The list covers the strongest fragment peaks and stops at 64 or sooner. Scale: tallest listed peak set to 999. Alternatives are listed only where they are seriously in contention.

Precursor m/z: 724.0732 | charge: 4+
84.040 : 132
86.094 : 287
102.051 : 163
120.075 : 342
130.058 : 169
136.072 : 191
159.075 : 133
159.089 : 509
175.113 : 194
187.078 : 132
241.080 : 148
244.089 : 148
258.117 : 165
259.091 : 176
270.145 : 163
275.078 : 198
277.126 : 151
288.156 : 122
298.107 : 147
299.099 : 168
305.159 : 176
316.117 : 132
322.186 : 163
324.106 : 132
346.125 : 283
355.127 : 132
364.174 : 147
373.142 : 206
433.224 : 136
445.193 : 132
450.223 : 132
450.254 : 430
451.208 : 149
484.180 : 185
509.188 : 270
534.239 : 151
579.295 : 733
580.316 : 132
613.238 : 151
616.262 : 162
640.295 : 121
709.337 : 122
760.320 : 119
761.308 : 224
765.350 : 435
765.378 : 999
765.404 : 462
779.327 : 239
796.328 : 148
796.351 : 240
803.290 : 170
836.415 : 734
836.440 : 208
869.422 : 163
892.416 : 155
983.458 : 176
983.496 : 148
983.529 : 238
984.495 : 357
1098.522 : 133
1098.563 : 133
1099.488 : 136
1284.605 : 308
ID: STVYC[Carbamidomethyl]NAIAQGGEEEWDFAWEQFR
Confidence: 90%
Modified residues: carbamidomethylation on C5
Elemental formula: C129H177N33O42S
Calculated monoisotopic mass: 2892.2450 Da
Precursor mass error: +6.5 ppm
Matched intensity: 45%
Bond coverage: 10 of 23
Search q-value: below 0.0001
From protein: Aminopeptidase N (ANPEP, P15144)
Organism: Homo sapiens
Stretches of unproven order: S1-V3, Y4-A7, I8-E15, F23-R24
Peaks accounted for: y2 (322.186); y3 (450.254); y4 (579.295); y5 (765.378); y6 (836.415); y7 (983.458); y8 (1098.522); y9 (1284.605); b3 (288.156); b7 (796.328); y2-NH3 (305.159); y3-NH3 (433.224); b3-H2O (270.145); int(GEE-H2O) (298.107); int(GEE) (316.117); int(C[Carbamidomethyl]NA) (346.125); int(GGEE) (373.142); int(YC[Carbamidomethyl]NA) (509.188); int(FAWE) (534.239); L/I immonium (86.094); W immonium (159.089)

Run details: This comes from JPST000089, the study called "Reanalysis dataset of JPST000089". Source species: Homo sapiens. Conditions of this sample: strain: TIG-120; material: dermal fibroblast cells. Proteins were digested with trypsin. Source instrument: TripleTOF 5600.